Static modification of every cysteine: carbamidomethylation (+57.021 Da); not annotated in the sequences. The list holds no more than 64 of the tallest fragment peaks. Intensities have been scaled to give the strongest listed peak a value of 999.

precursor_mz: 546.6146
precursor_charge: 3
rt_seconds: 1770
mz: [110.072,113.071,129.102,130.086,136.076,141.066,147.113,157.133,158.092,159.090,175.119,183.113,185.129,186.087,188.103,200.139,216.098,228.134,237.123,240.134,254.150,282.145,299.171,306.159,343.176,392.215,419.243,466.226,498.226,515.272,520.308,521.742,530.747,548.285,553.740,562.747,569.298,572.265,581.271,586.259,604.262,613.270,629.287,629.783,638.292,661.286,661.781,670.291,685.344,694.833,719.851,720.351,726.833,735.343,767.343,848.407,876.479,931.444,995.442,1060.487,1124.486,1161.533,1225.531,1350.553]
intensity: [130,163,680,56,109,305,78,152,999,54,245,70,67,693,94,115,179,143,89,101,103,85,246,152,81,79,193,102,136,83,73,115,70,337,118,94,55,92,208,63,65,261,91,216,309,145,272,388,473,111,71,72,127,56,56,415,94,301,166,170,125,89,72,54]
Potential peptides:
1. AKWDAW[+3.9949]NELKGTSK, 35%
Fragment assignments: 147.113 y1 | 392.215 y4 | 520.308 y5 | 876.479 y8 | 569.298 y10++ | 719.851 y12++ | 200.139 b2 | 129.102 y1-H2O | 130.086 y1-NH3 | 183.113 b2-NH3 | 159.090 imm(W) | 720.351 y12++ 13C

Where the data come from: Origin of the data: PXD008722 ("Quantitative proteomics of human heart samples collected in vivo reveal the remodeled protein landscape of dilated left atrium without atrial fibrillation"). The sample is from Homo sapiens. Enzyme: trypsin. Tandem mass spectra were obtained on Q Exactive by means of HCD fragmentation.